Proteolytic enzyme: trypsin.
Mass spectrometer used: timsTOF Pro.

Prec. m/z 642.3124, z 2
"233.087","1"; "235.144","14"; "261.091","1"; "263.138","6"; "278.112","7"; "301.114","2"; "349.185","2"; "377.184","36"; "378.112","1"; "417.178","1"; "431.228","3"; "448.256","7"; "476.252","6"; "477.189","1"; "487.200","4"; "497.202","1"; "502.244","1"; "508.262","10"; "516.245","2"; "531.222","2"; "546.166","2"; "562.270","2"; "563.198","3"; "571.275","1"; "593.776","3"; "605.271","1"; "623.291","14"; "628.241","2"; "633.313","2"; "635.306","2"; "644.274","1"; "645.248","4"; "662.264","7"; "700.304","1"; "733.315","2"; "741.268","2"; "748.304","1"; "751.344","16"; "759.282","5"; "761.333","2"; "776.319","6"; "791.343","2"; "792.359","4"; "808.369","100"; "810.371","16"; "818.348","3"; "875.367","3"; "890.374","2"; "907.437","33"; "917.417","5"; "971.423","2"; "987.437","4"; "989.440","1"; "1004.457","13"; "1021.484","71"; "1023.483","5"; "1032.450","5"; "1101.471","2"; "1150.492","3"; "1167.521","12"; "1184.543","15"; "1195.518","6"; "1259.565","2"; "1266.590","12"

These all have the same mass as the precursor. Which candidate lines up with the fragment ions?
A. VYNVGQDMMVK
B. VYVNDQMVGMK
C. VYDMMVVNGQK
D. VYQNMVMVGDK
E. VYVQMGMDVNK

VYNVGQDMMVK, choice A. b and y ions matched to peaks: 10 for A, 5 for B, 3 for C, 3 for D and 4 for E.

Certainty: 99%
Peaks accounted for: 235.144 [a2]; 263.138 [b2]; 278.112 [internal YN]; 301.114 [internal GQD]; 349.185 [a3]; 377.184 [b3]; 378.112 [internal DMM]; 448.256 [a4]; 476.252 [b4]; 502.244 [y9-H2O^2]; 508.262 [y4]; 516.245 [b5-NH3]; 605.271 [y5-H2O]; 623.291 [y5]; 633.313 [p-H2O^2]; 751.344 [y6]; 791.343 [y7-NH3]; 808.369 [y7]; 890.374 [b8-NH3]; 907.437 [y8]; 1004.457 [y9-NH3]; 1021.484 [y9]; 1167.521 [y10-NH3]; 1184.543 [y10]